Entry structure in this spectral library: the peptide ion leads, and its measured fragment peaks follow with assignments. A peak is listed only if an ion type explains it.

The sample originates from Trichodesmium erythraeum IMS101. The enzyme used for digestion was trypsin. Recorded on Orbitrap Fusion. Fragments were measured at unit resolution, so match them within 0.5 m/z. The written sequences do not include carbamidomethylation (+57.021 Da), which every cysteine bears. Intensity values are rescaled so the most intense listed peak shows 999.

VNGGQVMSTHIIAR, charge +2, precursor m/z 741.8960
175.1	175	y1
214.1	223	b2
243.1	185	a3
246.0	206	y2
311.1	186	b4-NH3
359.1	237	y3
439.1	183	b5-NH3
456.2	263	b5
538.2	219	b6-NH3
669.2	178	b7-NH3
692.4	203	y6-H2O or y13^2+
710.4	302	y6
797.4	846	y7
798.4	297	y7 isotope
928.4	999	y8
929.5	352	y8 isotope
1027.5	481	y9
1028.5	255	y9 isotope
Confidence: secure

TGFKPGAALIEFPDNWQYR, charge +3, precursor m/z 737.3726
136.1	102	immonium Y
175.1	116	y1
422.2	225	b9^2+
489.7	188	y7^2+
513.2	112	b5-H2O
652.3	213	y4
702.4	106	a8
730.4	547	b8
731.3	324	b8 isotope
766.3	650	y5
767.4	368	y5 isotope
843.4	829	b9
844.4	426	b9 isotope
881.3	302	y6
956.4	129	b10
961.4	103	y7-NH3
978.4	999	y7
1085.6	123	b11
1125.4	378	y8
1126.4	263	y8 isotope
1254.5	188	y9
Confidence: secure